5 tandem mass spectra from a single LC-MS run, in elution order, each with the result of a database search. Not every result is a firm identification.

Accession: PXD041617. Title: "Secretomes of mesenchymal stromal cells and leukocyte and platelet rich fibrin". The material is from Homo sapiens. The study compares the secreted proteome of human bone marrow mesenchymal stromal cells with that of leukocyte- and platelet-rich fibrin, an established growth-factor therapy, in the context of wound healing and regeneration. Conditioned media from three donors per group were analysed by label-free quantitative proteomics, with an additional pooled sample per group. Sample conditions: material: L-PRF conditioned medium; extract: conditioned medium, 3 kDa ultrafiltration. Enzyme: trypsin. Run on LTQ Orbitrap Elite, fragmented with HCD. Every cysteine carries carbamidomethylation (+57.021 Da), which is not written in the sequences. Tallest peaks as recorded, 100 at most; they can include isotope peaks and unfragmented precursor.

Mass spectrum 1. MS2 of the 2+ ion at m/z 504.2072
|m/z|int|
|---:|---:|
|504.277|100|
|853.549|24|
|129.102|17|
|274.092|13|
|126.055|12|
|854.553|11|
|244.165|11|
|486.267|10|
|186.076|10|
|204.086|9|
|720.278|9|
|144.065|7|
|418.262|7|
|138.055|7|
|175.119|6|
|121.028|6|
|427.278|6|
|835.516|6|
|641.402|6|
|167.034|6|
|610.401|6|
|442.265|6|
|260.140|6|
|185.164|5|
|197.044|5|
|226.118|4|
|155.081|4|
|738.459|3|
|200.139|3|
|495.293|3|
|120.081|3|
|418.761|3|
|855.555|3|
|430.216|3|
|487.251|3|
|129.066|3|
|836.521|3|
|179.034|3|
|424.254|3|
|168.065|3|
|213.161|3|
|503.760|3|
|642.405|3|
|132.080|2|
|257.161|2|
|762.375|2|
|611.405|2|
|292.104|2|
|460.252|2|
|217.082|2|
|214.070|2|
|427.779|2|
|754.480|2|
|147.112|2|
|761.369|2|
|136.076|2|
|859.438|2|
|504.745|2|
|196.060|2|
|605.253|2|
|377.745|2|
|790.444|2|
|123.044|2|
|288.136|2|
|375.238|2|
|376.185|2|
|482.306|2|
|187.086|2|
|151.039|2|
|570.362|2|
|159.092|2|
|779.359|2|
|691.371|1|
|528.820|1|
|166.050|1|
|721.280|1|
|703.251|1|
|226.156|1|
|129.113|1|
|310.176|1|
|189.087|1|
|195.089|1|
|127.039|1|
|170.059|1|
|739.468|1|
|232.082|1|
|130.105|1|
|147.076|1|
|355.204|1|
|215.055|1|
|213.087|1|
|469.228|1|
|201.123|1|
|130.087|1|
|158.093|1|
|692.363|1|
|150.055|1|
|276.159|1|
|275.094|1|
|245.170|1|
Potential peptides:
1. TWDNDNDK (prob. 0.75)
2. anything else (prob. 0.25)
Measured neutral mass: 1006.400 Da
Peak identities: 129.102 = y1-H2O+ | 130.087 = y1-NH3+ | 130.105 = y1-H2O+ iso1 | 147.112 = y1+ | 159.092 = imm(W) | 260.140 = a2+ | 288.136 = b2+ | 376.185 = y3+ | 605.253 = y5+ | 703.251 = y6-NH3+ | 720.278 = y6+ | 721.280 = y6+ iso1

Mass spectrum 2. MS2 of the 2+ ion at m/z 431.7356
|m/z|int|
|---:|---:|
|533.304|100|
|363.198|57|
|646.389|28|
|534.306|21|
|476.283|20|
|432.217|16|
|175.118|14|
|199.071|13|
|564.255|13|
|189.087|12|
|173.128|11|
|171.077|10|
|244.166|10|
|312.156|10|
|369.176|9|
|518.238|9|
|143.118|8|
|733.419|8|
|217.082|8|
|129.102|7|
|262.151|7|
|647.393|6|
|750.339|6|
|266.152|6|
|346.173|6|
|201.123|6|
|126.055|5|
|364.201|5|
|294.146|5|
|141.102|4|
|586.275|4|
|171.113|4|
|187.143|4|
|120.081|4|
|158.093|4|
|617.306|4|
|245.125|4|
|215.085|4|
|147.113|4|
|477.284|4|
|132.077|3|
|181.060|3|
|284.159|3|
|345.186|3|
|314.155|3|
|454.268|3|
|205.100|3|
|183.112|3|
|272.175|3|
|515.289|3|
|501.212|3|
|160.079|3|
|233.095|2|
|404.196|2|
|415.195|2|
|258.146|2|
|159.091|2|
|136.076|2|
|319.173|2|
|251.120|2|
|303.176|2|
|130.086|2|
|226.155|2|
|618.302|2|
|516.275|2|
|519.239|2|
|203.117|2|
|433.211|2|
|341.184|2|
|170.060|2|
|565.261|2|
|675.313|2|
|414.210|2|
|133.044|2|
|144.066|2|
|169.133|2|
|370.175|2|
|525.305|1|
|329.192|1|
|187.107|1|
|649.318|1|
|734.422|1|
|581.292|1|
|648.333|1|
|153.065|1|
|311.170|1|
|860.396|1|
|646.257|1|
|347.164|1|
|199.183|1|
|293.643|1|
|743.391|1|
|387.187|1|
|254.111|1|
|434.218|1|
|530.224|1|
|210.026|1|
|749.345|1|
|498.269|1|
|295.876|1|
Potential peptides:
1. ESLGITSR (prob. 0.99)
Precursor mass error: +1.2 ppm
Share of listed intensity explained: 64%
Measured neutral mass: 861.457 Da
Stretches of unproven order: none
Peak identities: 143.118 = internal-LG-CO | 158.093 = y1-NH3+ | 171.113 = internal-LG | 173.128 = internal-SL-CO | 175.118 = y1+ | 183.112 = internal-SL-H2O | 189.087 = a2+ | 199.071 = b2-H2O+ | 201.123 = internal-SL | 217.082 = b2+ | 245.125 = y2-NH3+ | 258.146 = internal-SLG | 262.151 = y2+ | 312.156 = b3-H2O+ | 345.186 = y3-H2O+ | 346.173 = y3-NH3+ | 363.198 = y3+ | 364.201 = y3+ iso1 | 369.176 = b4-H2O+ | 387.187 = b4+ | 476.283 = y4+ | 477.284 = y4+ iso1 | 515.289 = y5-H2O+ | 516.275 = y5-NH3+ | 533.304 = y5+ | 534.306 = y5+ iso1 | 646.389 = y6+ | 647.393 = y6+ iso1 | 733.419 = y7+ | 734.422 = y7+ iso1

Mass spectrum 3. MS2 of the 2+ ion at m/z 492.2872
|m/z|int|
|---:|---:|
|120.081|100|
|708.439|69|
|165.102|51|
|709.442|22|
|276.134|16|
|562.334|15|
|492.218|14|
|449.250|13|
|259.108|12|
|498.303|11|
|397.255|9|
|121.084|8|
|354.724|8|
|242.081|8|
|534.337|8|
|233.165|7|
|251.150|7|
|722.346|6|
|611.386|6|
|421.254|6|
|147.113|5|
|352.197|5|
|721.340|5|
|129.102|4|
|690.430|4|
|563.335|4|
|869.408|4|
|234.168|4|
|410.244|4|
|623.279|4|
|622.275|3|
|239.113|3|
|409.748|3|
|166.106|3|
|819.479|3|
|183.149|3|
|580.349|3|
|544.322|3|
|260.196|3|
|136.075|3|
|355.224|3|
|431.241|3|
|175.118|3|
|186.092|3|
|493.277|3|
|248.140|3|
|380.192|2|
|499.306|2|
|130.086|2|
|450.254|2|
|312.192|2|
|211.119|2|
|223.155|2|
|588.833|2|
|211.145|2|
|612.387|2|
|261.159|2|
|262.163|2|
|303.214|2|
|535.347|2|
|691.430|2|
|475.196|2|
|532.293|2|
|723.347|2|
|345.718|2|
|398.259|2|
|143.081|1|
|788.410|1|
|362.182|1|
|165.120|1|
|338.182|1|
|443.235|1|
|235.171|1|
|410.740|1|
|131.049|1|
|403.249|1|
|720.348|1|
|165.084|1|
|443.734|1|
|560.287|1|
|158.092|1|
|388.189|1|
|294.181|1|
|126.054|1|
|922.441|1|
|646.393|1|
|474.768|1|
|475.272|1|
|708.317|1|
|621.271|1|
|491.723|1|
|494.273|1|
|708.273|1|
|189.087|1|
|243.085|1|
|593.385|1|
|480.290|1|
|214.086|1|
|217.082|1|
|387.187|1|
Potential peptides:
1. FQPLTHLK (prob. 0.99)
Precursor mass error: -0.2 ppm
Share of listed intensity explained: 64%
Measured neutral mass: 982.560 Da
Stretches of unproven order: F1-Q2
Peak identities: 120.081 = imm(F) | 121.084 = imm(F) iso1 | 129.102 = y1-H2O+ | 130.086 = y1-NH3+ | 147.113 = y1+ | 183.149 = internal-PL-CO | 211.119 = internal-TH-CO | 211.145 = internal-PL | 223.155 = internal-HL-CO | 239.113 = internal-TH | 248.140 = a2+ | 251.150 = internal-HL | 259.108 = b2-NH3+ | 260.196 = y2+ | 276.134 = b2+ | 294.181 = internal-PLT-H2O | 312.192 = internal-PLT | 345.718 = y6-H2O++ | 352.197 = internal-LTH | 354.724 = y6++ | 355.224 = y6++ iso1 | 397.255 = y3+ | 398.259 = y3+ iso1 | 409.748 = y7-H2O++ | 449.250 = internal-PLTH | 450.254 = internal-PLTH iso1 | 480.290 = y4-H2O+ | 498.303 = y4+ | 499.306 = y4+ iso1 | 562.334 = internal-PLTHL | 563.335 = internal-PLTHL iso1 | 611.386 = y5+ | 612.387 = y5+ iso1 | 690.430 = y6-H2O+ | 691.430 = y6-H2O+ iso1 | 708.439 = y6+ | 709.442 = y6+ iso1

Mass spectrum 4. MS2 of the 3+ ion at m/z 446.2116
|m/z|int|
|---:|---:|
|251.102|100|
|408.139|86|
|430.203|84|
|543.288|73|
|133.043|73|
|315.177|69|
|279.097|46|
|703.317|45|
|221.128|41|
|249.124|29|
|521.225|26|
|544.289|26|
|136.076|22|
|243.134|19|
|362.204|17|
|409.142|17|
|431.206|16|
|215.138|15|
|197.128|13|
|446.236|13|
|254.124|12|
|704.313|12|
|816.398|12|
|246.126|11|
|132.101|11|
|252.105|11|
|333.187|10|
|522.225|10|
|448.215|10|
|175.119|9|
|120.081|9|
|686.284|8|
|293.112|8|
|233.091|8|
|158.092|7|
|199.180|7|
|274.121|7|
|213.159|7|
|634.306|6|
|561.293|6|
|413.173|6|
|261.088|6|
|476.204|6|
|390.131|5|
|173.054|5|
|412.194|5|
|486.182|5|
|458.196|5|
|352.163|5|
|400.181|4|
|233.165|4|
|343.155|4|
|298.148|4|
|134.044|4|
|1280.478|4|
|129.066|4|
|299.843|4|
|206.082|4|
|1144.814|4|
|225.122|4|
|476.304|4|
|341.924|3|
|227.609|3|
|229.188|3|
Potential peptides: no peptide assigned
Measured neutral mass: 1335.613 Da

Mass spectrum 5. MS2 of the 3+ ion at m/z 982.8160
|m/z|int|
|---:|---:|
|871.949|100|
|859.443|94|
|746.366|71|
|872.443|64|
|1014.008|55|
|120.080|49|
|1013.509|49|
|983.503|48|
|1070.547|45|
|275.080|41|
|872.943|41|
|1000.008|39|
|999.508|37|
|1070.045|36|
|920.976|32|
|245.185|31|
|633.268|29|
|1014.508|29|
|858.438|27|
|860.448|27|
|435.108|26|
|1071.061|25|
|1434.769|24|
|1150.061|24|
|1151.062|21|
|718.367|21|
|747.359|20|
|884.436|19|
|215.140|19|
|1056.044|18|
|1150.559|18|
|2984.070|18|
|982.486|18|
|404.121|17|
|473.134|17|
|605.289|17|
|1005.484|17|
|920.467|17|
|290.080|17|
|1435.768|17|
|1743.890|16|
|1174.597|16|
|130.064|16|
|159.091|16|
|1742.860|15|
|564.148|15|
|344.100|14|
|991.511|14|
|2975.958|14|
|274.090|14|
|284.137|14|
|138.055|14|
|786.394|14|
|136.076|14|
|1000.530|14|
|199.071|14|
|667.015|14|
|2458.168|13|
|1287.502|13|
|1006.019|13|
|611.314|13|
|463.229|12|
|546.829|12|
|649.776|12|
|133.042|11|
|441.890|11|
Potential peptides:
1. GFFGSHLLPFAFLHGNPWLCNCEIL (prob. 0.90)
Precursor mass error: +3.9 ppm
Share of listed intensity explained: 65%
Measured neutral mass: 2945.426 Da
Stretches of unproven order: G1-H6, P9-A11, F12-L13, G15-N16, N21-E23
Peak identities: 120.080 = imm(F) | 133.042 = imm(C(cam)) | 159.091 = imm(W) | 245.185 = y2+ | 275.080 = internal-CN | 284.137 = internal-PW | 290.080 = internal-CE | 404.121 = internal-NCE | 435.108 = internal-CNC | 564.148 = internal-CNCE | 633.268 = b6+ | 718.367 = a7+ | 746.366 = b7+ | 786.394 = b14++ | 859.443 = b8+ | 860.448 = b8+ iso1 | 871.949 = b16++ | 872.443 = b16++ iso1 | 872.943 = b16++ iso2 | 920.467 = b17++ | 920.976 = b17++ iso1 | 1013.509 = b18++ | 1014.008 = b18++ iso1 | 1014.508 = b18++ iso2 | 1070.045 = b19++ | 1070.547 = b19++ iso1 | 1150.061 = b20++ | 1150.559 = b20++ iso1 | 1151.062 = b20++ iso2 | 1174.597 = b11+ | 1434.769 = b13+ | 1435.768 = b13+ iso1 | 1742.860 = b16+